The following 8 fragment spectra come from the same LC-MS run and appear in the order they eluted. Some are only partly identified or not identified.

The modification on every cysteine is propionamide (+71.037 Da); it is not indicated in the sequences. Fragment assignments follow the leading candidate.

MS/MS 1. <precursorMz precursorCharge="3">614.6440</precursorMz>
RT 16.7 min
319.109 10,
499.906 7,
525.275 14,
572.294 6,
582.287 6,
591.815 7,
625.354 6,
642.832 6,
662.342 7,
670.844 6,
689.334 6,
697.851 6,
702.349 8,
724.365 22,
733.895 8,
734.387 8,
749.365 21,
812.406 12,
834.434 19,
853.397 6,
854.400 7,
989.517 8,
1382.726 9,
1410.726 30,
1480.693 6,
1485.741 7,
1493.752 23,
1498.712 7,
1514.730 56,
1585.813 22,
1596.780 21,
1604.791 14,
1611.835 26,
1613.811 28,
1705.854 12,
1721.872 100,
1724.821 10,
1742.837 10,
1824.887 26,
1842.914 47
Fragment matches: none
Peptide matches: not identified

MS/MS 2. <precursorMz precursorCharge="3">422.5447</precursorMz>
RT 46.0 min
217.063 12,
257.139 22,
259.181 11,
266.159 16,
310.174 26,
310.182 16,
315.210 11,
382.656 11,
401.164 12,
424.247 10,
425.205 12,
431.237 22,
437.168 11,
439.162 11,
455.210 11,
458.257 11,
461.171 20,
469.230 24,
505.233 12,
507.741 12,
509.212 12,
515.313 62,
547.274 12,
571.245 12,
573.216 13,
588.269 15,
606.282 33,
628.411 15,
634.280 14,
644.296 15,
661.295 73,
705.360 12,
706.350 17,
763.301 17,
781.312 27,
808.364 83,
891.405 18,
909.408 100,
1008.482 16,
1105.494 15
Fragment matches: none
Peptide matches: no peptide assigned

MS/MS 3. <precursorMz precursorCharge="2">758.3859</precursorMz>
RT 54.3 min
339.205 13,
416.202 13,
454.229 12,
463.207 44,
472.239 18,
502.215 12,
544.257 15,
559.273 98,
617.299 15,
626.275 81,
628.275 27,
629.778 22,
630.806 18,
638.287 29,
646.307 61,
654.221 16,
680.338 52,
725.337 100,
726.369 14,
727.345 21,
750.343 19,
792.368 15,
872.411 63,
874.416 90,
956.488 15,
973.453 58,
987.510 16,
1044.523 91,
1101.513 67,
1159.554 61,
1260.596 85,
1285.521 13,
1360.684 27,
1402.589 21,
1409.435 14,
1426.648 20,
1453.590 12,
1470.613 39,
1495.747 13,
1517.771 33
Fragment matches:
874.42 y8
987.51 y9
1044.52 y10
1159.55 y11
472.24 b4
339.21 b3-H2O
454.23 b4-H2O
Peptide matches:
  LDKDGIPVSSEAER | 0.90

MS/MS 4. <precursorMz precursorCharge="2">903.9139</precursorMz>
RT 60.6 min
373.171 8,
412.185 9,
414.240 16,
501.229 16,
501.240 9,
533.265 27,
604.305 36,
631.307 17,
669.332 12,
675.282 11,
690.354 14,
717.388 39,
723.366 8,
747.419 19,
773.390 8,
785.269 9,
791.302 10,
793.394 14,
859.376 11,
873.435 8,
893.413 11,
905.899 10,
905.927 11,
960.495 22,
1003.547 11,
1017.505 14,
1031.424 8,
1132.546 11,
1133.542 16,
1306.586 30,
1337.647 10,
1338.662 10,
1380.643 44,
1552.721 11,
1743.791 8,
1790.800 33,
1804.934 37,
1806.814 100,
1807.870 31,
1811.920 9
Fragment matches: none
Peptide matches: none found

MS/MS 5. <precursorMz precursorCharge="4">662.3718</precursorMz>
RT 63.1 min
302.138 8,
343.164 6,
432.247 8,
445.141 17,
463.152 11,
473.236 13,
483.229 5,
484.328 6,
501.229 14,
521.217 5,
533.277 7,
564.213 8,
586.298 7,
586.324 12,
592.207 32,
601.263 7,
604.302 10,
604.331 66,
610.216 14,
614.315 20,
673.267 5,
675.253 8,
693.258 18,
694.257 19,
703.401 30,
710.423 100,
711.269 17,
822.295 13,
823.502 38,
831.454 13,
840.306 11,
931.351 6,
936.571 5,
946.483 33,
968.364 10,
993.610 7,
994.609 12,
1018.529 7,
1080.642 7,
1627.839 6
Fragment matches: none
Peptide matches: no reliable match
Seems to contain ions of: GADSGLLPEPVIR, charge 2, m/z 662.37; its peaks: b6 501.23, b7 614.32, y6 710.42, y7 823.50, y9 993.61, y10 1080.64

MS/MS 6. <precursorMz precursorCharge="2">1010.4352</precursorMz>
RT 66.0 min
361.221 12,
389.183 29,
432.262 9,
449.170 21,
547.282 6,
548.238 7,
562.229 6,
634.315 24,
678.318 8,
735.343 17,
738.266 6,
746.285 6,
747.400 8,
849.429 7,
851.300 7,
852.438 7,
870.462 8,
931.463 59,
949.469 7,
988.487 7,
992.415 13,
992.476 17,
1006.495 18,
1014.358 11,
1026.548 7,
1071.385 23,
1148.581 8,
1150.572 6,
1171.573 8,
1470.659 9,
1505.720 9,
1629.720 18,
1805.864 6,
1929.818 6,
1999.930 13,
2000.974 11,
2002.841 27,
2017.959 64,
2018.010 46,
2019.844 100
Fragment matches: none
Peptide matches: unassigned

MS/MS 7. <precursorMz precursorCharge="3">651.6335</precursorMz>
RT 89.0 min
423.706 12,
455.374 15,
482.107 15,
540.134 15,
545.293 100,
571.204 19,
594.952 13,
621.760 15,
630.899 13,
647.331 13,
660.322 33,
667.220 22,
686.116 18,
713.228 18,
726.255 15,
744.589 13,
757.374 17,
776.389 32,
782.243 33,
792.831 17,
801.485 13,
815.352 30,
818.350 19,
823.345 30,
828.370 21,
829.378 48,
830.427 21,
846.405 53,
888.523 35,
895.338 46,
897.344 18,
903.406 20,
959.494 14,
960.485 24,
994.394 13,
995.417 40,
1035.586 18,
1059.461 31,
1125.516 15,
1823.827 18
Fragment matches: none
Peptide matches: none found

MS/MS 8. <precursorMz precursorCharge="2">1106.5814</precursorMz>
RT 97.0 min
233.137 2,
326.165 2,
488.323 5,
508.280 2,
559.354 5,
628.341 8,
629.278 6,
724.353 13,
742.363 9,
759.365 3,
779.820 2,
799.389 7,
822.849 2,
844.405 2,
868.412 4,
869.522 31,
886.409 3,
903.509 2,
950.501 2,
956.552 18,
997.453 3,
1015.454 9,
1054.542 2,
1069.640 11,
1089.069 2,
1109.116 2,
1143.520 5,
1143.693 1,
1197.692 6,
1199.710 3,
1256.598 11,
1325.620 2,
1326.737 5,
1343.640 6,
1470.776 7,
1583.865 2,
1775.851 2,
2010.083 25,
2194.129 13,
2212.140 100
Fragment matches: none
Peptide matches: no confident match

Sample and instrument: Derived from Homo sapiens. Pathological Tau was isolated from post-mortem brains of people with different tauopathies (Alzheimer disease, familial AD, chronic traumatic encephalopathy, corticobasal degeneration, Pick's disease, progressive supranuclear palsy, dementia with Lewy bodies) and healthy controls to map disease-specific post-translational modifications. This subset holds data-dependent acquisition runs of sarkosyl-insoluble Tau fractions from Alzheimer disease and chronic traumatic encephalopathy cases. Recorded for this sample: material: cerebral cortex; clinical group: Alzheimer disease; extract: sarkosyl-insoluble fraction. The protein sample was treated with trypsin for digestion. The peptides were measured on timsTOF Pro.